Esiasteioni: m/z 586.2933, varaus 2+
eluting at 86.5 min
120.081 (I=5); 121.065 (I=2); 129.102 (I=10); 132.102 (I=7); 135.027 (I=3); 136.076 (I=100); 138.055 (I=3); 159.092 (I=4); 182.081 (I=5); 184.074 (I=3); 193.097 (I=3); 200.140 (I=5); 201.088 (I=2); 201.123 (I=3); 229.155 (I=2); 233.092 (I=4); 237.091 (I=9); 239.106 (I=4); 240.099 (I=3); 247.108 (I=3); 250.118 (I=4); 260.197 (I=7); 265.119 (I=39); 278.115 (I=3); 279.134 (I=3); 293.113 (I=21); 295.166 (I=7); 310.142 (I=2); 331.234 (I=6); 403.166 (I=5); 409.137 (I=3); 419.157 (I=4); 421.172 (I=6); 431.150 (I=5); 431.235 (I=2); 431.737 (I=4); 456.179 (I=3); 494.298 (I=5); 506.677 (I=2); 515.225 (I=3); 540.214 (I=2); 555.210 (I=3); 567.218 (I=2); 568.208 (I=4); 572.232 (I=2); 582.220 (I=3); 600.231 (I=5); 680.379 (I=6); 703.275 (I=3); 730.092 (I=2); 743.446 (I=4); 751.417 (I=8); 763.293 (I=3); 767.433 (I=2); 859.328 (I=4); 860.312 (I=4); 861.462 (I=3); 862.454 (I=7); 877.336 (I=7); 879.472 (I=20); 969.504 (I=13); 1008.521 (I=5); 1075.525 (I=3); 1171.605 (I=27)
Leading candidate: YEQAWYAKL - high, 99%
Modified residues: none
Molecular formula: C57H78N12O15
Calculated monoisotopic mass: 1170.5710 Da
Precursor error: +0.9 ppm
Share of listed intensity explained: 55%
Bond coverage: 8 of 8
Source protein: Transformation/transcription domain-associated protein (TRRAP, Q9Y4A5)
Protein's organism: Homo sapiens
Neutral mass: 1170.572 Da
Residues whose order the peaks leave open: none
Labelled peaks:
* 132.102 = y1
* 260.197 = y2
* 331.234 = y3
* 494.298 = y4
* 680.379 = y5
* 751.417 = y6
* 879.472 = y7
* 1008.521 = y8
* 293.113 = b2
* 421.172 = b3
* 862.454 = y7-NH3
* 265.119 = a2
* 200.140 = AK internal
* 515.225 = EQAW internal
* 136.076 = imm. Y
* 159.092 = imm. W
Probable co-eluting peptide: YEYSGYNYL, charge 2, m/z 586.25; its peaks: y2 295.166, b3 456.179, b5 600.231, b6 763.293, b7 877.336

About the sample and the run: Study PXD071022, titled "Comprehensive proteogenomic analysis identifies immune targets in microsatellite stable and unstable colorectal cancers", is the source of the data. Sample source (organism): Homo sapiens. Recorded for this sample: material: primary tumor tissue (large intestine); clinical group: mucinous adenocarcinoma; extract: HLA class I peptides (W6/32 immunoprecipitation). The peptides were not produced by a protease digestion step. Measured on Orbitrap Ascend.